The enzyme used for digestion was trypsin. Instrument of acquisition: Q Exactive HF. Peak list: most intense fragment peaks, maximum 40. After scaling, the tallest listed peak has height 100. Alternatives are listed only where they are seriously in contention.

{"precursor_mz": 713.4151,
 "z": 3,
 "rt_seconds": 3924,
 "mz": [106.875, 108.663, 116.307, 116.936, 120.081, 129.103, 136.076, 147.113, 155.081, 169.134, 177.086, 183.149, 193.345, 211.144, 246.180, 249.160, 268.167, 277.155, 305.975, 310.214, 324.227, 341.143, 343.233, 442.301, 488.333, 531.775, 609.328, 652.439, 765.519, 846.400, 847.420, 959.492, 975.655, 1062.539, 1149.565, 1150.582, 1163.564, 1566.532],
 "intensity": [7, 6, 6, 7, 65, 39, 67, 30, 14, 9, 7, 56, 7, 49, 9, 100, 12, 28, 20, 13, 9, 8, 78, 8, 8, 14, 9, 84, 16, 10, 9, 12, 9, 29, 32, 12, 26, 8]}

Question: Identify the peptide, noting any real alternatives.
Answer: TKVMQEEIFGPILPIVPVK
Match confidence: confident, 99%

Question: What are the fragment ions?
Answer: Imm-F 120.081, y1-H2O+ 129.103, y1+ 147.113, y2+ 246.180, internal GPI 268.167, internal PIV 310.214, internal PIL 324.227, y3+ 343.233, y4+ 442.301, y9++ 488.333, y6+ 652.439, y7+ 765.519, b7+ 846.400, b8+ 959.492, y9+ 975.655, b10+ 1163.564

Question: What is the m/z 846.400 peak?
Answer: The m/z 846.400 peak is b7+, meaning the first 7 residues (TKVMQEE), charge 1+.